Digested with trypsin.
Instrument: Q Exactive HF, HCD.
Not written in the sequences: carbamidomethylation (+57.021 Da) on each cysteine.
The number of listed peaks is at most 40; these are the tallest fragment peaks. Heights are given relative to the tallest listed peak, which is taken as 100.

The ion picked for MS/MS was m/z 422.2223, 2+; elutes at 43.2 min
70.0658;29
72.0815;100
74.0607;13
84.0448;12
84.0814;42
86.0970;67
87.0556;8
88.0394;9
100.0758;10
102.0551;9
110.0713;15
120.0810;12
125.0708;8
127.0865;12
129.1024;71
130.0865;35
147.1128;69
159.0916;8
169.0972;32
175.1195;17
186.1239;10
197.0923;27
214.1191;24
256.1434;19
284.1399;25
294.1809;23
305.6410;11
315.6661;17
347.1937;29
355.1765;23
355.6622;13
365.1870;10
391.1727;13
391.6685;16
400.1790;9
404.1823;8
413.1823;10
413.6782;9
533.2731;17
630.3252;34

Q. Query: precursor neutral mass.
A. 842.430 Da; that is (m/z − 1.00728) times 2.

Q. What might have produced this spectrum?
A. {"VNPWAEK": "95%"}

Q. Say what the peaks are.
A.
y1 +K	147.1128
y3 +AE	347.1937
y4 +W	533.2731
y5 +P	630.3252
y5^2	315.6661
b2 +VN	214.1191
y1-H2O	129.1024
y1-NH3	130.0865
b2-NH3	197.0923
a2	186.1239
int(PW-CO)	256.1434
int(PW)	284.1399
int(PWA)	355.1765
immonium P	70.0658
immonium V	72.0815
immonium E-H2O	84.0448
immonium K-NH3	84.0814
immonium N	87.0556
immonium E	102.0551
immonium W	159.0916

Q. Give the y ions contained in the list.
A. y1, y3, y4 and y5.

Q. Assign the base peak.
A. That peak, m/z 72.0815, is immonium V: the immonium ion of valine.

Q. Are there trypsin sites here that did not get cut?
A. Missed cleavages: none.